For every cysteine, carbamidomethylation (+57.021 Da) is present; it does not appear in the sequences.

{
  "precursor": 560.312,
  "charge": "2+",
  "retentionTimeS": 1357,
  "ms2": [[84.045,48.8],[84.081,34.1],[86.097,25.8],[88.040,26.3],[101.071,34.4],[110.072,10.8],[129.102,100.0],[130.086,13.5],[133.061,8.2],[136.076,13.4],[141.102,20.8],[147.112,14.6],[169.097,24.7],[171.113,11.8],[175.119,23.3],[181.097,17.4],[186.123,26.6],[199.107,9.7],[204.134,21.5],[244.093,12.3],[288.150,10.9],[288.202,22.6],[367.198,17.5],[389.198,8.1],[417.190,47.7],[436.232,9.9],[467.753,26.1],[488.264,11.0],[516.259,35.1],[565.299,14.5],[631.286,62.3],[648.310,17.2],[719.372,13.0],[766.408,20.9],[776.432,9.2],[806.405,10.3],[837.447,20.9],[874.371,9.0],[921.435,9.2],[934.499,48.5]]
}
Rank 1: GKPASEYLVR [high]
Mods: none; Molecular formula: C50H82N14O15; Backbone bonds with an ion: 4 of 9; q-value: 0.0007; Protein match: B3/B4 tRNA-binding domain-containing protein (MXAN_0621, Q1DEN4); Protein's organism: Myxococcus xanthus; Precursor neutral mass: 1118.609 Da; Order taken from the database: G1-K2, S5-V9
Labelled peaks:
y1: 175.119
y6: 766.408
y7: 837.447
y8: 934.499
y8++: 467.753
b2: 186.123
b2-NH3: 169.097
immonium E-H2O: 84.045
immonium K-NH3: 84.081
immonium L/I: 86.097
immonium Y: 136.076

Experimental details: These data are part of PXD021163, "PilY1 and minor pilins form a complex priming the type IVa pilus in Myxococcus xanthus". The sample derives from Myxococcus xanthus DK 1622. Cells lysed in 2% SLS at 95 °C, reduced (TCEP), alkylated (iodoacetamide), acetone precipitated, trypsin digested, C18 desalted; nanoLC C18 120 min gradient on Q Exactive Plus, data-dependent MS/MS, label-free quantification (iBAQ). Conditions of this sample: strain: DK1622 derivative. Digestion: trypsin.